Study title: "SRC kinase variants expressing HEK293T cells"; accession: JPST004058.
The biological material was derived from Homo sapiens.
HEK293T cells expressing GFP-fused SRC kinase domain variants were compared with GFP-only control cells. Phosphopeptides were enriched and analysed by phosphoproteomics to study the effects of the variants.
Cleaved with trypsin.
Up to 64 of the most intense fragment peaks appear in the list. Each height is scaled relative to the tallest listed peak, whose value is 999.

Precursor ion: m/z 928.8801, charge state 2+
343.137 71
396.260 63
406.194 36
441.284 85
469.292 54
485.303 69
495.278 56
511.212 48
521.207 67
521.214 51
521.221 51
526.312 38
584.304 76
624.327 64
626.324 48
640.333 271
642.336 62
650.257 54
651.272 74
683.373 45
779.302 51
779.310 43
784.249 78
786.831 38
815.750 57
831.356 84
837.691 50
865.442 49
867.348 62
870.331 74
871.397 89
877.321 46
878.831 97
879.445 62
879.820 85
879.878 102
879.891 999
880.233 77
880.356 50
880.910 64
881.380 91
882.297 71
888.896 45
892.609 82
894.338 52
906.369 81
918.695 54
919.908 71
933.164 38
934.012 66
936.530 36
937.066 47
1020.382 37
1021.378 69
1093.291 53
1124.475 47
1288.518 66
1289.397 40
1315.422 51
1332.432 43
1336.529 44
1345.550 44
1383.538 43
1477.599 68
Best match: VVIDGSWHS[Phospho]FDEDDR
Confidence in the match: 55%
Close rivals: VVIDGS[Phospho]WHSFDEDDR (confidence 5%); none of these (confidence 40%)
Labelled peaks (best match): y14-H2O^2 (870.331), precursor-H3PO4^2 (879.891)